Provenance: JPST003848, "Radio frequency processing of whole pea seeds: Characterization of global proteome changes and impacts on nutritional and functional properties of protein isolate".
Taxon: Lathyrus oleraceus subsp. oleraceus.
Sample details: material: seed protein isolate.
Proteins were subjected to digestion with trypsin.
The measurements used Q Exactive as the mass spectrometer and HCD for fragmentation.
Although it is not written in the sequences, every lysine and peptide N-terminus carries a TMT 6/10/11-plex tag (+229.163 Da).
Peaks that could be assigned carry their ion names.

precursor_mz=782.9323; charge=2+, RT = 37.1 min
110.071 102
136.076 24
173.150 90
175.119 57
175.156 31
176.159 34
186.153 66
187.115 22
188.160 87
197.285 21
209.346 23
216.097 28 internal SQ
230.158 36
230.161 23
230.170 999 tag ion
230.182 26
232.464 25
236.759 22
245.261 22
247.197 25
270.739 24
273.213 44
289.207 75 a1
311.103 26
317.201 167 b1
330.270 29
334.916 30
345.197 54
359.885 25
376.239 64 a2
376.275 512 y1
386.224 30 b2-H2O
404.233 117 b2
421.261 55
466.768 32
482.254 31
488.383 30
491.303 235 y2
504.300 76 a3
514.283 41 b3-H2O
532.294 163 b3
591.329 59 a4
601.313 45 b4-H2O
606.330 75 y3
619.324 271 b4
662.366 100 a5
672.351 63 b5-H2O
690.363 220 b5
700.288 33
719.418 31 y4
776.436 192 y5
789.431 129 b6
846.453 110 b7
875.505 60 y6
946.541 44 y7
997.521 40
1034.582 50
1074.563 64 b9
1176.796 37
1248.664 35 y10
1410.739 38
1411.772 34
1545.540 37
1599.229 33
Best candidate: SSQSAVGLDDK
Match probability: 99%
Calculated monoisotopic mass: 1563.8510 Da; Mass error: -0.6 ppm; Intensity explained: 74%; Bonds covered: 10 of 10; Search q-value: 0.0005; Protein: Anamorsin homolog (KIW84_073998, A0A9D4ZWA8); Location: 95-105; Organism: Pisum sativum; Order not shown by the fragments: none